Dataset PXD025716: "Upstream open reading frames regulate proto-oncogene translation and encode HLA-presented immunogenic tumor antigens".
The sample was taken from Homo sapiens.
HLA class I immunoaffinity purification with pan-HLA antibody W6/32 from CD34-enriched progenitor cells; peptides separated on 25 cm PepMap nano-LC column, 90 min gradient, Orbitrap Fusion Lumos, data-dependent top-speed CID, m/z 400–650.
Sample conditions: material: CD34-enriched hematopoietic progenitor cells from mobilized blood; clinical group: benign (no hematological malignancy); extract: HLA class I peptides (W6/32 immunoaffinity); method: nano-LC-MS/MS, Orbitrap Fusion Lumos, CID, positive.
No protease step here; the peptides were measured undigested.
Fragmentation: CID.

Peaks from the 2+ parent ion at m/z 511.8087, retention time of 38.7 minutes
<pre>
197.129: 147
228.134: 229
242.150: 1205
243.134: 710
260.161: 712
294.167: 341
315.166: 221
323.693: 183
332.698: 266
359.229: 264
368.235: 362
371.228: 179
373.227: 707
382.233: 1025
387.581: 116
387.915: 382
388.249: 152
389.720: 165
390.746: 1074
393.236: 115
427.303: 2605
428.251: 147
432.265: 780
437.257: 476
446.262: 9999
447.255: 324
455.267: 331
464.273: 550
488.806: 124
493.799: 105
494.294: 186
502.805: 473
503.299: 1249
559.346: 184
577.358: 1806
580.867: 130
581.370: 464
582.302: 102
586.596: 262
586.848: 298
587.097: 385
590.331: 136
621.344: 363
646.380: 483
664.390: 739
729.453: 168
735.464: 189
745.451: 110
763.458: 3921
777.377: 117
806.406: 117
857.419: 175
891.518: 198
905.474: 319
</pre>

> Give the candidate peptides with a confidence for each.
- HRVALSVQL	very strong

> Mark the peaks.
internal VQ 228.134 | y2-H2O 242.150 | y2-NH3 243.134 | y2 260.161 | b2 294.167 | internal SVQ 315.166 | b6-H2O^2+ 323.693 | b6^2+ 332.698 | y3 359.229 | internal VALS 371.228 | b7-H2O^2+ 373.227 | b7^2+ 382.233 | b3 393.236 | y4-H2O 428.251 | b8-H2O^2+ 437.257 | y4 446.262 | b4 464.273 | precursor-H2O^2+ 502.805 | precursor-NH3^2+ 503.299 | y5 559.346 | b5 577.358 | b6-H2O 646.380 | b6 664.390 | y7 729.453 | a7 735.464 | b7-H2O 745.451 | b7 763.458 | b8 891.518

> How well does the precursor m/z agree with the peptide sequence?
Against the calculated m/z of 511.8089, the error is -0.4 ppm.

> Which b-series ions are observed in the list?
b2, b3, b4, b5, b6, b7 and b8.